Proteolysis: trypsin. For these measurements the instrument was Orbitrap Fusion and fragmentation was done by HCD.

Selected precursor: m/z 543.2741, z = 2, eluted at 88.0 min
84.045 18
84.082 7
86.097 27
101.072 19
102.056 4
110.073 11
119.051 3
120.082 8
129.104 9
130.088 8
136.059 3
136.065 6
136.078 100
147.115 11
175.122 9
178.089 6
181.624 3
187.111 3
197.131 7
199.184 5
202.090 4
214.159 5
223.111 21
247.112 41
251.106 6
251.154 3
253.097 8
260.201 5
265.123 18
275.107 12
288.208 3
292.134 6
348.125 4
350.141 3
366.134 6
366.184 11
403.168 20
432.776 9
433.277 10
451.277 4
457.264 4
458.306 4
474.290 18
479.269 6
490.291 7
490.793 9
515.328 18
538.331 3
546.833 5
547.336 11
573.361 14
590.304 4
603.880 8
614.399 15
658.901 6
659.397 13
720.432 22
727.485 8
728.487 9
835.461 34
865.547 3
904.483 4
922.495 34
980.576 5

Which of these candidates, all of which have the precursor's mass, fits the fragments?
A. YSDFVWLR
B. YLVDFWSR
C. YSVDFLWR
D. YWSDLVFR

YSDFVWLR, candidate A.

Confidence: confident
Peaks accounted for: L/I immonium at 86.097 | F immonium at 120.082 | Y immonium at 136.078 | y1 at 175.122 | a2 at 223.111 | b2 at 251.106 | y2 at 288.208 | b3-H2O at 348.125 | internal-SDF at 350.141 | b3 at 366.134 | y3-NH3 at 457.264 | y3 at 474.290 | y4 at 573.361 | y5 at 720.432 | y6 at 835.461 | y7-H2O at 904.483 | y7 at 922.495
Probably co-isolated: EYQIIDHLVGPTLK (3+, m/z 542.63): y1 at 147.115 | y2 at 260.201 | y4 at 458.306 | y5 at 515.328 | y6 at 614.399 | y7 at 727.485